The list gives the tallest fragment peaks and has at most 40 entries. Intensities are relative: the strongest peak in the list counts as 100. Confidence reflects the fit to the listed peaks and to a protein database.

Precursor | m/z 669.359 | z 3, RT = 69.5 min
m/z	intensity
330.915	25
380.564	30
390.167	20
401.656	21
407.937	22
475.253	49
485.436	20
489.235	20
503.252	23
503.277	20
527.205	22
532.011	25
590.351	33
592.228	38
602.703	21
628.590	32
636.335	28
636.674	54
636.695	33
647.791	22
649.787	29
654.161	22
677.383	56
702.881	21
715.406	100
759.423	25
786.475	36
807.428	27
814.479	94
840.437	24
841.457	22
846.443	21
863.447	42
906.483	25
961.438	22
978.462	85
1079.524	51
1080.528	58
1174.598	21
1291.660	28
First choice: VPEYLIVITDGESTDKVK - 99%
Monoisotopic mass: 2005.0619 Da; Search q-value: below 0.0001; Order not shown by the fragments: P2-Y4, G11-E12, T14-K18
Annotated peaks:
b6	715.406
b7	814.479
y9	978.462
y10 M+1	1080.528
y6	677.383
y17³⁺ M+1	636.674
y10	1079.524
y8	863.447
a7	786.475
y5	590.351
y17³⁺	636.335
y12	1291.660
y14²⁺	759.423
internal PEYL	503.252
y9-NH3	961.438
y13²⁺	702.881
y11-H2O	1174.598
internal PEY	390.167
b4	489.235

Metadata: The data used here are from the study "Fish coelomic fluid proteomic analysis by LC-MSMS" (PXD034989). The proteins had been digested by trypsin. MS instrument: timsTOF Pro.